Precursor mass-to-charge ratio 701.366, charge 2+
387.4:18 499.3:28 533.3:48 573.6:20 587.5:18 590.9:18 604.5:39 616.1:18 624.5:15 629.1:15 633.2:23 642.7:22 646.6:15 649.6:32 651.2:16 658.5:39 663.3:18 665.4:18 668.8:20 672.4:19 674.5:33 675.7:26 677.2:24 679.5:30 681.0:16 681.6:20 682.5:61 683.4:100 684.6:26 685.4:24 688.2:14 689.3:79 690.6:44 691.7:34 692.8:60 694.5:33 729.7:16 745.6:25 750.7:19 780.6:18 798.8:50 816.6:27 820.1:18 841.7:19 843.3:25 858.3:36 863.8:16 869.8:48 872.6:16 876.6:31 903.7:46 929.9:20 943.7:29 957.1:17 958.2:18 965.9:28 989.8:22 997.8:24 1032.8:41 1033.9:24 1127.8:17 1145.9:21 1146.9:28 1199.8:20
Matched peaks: y3-H2O = 387.4; b5 = 499.3; y4 = 533.3; y10 2+ = 573.6; y5-NH3 = 587.5; y5 = 604.5; b7-H2O = 681.6; precursor-H2O 2+ = 692.8; b8-H2O = 780.6; y7 = 816.6; b9 = 869.8; y8 = 903.7; b10 = 997.8; y9 = 1032.8; y9 13C = 1033.9; y10 = 1145.9
ID: NAALESLVAQEEK 99%
PTMs: none | Elemental formula: C59H100N16O23 | Cleavages seen: 7 of 12 | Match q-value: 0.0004 | Protein match: Metallo-beta-lactamase domain-containing protein (SELMODRAFT_228018, D8RIV5) | Location: 323-335

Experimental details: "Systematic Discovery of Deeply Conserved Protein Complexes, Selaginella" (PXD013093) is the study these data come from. Material from Selaginella moellendorffii was analysed. Experimental condition: run type: fraction series; material: green tissue; extract: native protein extract, size exclusion chromatography; fraction: SEC fraction 33. Digestion: trypsin. Instrument | Orbitrap Fusion Lumos. Low-resolution MS/MS; allow 0.5 m/z on fragment masses.